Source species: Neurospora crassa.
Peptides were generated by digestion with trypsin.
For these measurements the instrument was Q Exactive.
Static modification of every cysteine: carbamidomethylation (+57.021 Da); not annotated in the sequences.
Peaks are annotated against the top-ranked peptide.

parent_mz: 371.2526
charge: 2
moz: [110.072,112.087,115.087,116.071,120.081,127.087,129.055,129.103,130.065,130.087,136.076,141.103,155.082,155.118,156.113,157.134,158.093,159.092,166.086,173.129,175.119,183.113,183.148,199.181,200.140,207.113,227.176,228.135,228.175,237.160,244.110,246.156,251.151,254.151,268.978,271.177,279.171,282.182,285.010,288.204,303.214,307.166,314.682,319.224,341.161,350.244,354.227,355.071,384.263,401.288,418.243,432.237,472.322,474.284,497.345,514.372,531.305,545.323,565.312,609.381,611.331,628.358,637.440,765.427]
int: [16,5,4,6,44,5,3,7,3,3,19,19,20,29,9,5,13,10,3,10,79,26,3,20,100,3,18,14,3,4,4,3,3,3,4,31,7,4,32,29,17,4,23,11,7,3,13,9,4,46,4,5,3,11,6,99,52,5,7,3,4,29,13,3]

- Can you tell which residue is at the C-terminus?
  R, arginine.

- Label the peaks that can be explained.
  - 175.119: y1
- 288.204: y2
- 401.288: y3
- 514.372: y4
- 228.135: b3
- 158.093: y1-NH3
- 271.177: y2-NH3
- 384.263: y3-NH3
- 497.345: y4-NH3
- 200.140: a3
- 199.181: int. LL-CO
- 227.176: int. LL
- 112.087: immonium R-NH3

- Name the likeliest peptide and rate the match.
  GIGLLLR (prob. 0.90)

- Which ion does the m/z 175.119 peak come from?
  Peak m/z 175.119 -> y1: the last residue (R), charge 1+.